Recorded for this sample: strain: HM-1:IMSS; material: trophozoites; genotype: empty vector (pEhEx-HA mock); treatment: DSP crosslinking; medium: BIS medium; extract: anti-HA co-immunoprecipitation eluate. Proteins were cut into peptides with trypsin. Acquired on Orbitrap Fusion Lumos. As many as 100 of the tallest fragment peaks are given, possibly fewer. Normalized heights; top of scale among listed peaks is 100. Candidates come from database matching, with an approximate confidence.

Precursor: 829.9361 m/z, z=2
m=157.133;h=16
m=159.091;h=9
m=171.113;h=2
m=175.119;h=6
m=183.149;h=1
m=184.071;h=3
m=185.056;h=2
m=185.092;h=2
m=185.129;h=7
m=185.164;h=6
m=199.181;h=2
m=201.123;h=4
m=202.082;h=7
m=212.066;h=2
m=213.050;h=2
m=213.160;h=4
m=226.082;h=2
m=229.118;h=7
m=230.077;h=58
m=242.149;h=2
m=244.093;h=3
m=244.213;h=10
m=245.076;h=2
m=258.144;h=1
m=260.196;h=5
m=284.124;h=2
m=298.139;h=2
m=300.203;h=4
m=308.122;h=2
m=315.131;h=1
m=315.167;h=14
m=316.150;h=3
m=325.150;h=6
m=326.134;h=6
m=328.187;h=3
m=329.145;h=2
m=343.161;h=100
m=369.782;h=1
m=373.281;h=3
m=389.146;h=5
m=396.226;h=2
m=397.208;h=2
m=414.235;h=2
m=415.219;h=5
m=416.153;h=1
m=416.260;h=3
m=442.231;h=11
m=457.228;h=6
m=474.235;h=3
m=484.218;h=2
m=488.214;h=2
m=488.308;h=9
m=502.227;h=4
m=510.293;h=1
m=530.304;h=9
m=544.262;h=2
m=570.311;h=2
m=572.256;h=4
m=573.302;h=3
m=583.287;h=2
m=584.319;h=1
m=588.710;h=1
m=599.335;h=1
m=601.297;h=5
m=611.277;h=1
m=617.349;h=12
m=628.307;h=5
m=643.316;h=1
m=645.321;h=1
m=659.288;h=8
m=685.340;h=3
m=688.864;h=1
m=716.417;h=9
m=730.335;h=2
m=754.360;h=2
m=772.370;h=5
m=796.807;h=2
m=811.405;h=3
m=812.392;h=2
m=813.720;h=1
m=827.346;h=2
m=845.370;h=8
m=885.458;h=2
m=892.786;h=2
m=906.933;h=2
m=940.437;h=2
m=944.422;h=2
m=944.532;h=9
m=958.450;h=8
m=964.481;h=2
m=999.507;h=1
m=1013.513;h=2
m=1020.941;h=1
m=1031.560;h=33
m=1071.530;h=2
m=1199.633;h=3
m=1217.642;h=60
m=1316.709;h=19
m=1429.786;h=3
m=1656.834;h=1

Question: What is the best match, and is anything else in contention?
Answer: NDLVWSDIVEDIIK
Probability correct: 99%

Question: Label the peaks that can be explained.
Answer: 260.196 (y2), 373.281 (y3), 488.308 (y4), 617.349 (y5), 716.417 (y6), 944.532 (y8), 1031.560 (y9), 1217.642 (y10), 1316.709 (y11), 1429.786 (y12), 230.077 (b2), 343.161 (b3), 442.231 (b4), 628.307 (b5), 599.335 (y5-H2O), 1199.633 (y10-H2O), 212.066 (b2-H2O), 213.050 (b2-NH3), 325.150 (b3-H2O), 326.134 (b3-NH3), 611.277 (b5-NH3), 202.082 (a2), 315.167 (a3), 414.235 (a4), 185.164 (internal LV-CO), 201.123 (internal DL-CO), 213.160 (internal LV), 229.118 (internal DL), 245.076 (internal ED), 298.139 (internal SDI-H2O), 316.150 (internal SDI), 328.187 (internal DLV), 389.146 (internal WSD), 415.219 (internal SDIV), 457.228 (internal DIVE), 488.214 (internal VWSD), 502.227 (internal WSDI), 159.091 (immonium W)

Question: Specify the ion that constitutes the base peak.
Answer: m/z 343.161 = b3; the first 3 residues (NDL), charge 1+.